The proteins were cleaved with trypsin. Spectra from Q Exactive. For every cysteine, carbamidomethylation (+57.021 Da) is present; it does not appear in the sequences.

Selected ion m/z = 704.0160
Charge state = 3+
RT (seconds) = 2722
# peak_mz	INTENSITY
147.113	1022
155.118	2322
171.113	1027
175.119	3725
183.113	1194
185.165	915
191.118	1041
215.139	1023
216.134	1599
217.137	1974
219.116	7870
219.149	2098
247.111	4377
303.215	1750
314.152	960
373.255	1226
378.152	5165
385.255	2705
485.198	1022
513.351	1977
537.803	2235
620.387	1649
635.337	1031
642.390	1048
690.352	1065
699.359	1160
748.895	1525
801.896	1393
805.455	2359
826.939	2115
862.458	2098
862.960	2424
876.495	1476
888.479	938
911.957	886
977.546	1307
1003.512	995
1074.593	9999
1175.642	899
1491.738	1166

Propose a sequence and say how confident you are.
M[Oxidation]VMIQDSNTPTAYEKPLR 98%

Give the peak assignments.
- 1074.593: y9
- 219.116: a2
- 378.152: b3
- 247.111: b2
- 175.119: y1
- 385.255: y3
- 805.455: y6
- 537.803: y9^2
- 513.351: y4
- 876.495: y7
- 801.896: y14-NH3^2
- 977.546: y8
- 183.113: b2-CH4SO
- 1491.738: y13
- 642.390: y5
- 314.152: b3-CH4SO
- 1175.642: y10

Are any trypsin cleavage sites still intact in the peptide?
None.

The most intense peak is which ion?
m/z 1074.593 corresponds to y9, i.e. the last 9 residues (PTAYEKPLR), charge 1+.

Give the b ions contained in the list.
b2 and b3.

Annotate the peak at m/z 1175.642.
The signal at m/z 1175.642 corresponds to y10, namely the last 10 residues (TPTAYEKPLR), charge 1+.